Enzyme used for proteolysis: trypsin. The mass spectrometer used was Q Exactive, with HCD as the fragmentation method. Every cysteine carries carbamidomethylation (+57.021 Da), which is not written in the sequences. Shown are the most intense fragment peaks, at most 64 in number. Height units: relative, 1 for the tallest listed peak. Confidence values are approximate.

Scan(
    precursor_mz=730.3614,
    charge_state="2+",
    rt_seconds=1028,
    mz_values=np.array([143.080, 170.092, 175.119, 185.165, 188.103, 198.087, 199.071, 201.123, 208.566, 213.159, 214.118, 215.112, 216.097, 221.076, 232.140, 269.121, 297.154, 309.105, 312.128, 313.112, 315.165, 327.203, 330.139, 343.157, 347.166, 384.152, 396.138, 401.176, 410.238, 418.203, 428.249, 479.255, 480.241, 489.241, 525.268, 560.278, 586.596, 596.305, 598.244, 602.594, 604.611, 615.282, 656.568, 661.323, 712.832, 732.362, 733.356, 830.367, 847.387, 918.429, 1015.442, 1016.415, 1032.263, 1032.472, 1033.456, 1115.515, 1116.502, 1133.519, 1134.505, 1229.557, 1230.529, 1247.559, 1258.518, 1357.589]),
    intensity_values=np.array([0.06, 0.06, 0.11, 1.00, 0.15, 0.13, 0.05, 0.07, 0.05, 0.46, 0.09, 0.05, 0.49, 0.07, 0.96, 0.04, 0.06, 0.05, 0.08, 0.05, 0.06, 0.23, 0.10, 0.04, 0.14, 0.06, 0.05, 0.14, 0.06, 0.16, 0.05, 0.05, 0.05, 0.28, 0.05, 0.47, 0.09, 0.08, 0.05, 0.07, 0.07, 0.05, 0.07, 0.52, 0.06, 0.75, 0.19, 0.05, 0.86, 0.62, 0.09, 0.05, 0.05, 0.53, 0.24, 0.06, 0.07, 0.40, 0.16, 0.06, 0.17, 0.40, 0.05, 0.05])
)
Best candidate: LVNTNADATAAAN[Deamidated]GR, 0.99
Modifications: deamidation on N13 | Chemical formula: C58H98N20O24 | Calculated monoisotopic mass: 1458.7063 Da | Matched intensity: 83% | Measured neutral mass: 1458.708 Da | Residues the ladder does not order: L1-V2
Marked peaks: 175.119 -> y1 | 232.140 -> y2 | 347.166 -> y3 | 418.203 -> y4 | 489.241 -> y5 | 560.278 -> y6 | 661.323 -> y7 | 732.362 -> y8 | 847.387 -> y9 | 918.429 -> y10 | 1032.472 -> y11 | 1133.519 -> y12 | 1247.559 -> y13 | 213.159 -> b2 | 327.203 -> b3 | 428.249 -> b4 | 215.112 -> y2-17 | 330.139 -> y3-17 | 401.176 -> y4-17 | 830.367 -> y9-17 | 1015.442 -> y11-17 | 1115.515 -> y12-18 | 1229.557 -> y13-18 | 1230.529 -> y13-17 | 615.282 -> y13-18^2 | 410.238 -> b4-18 | 525.268 -> b5-17 | 596.305 -> b6-17 | 185.165 -> a2 | 143.080 -> AA internal | 188.103 -> NT-28 internal | 198.087 -> NT-18 internal | 214.118 -> VN internal | 216.097 -> NT internal | 297.154 -> VNT-18 internal | 315.165 -> VNT internal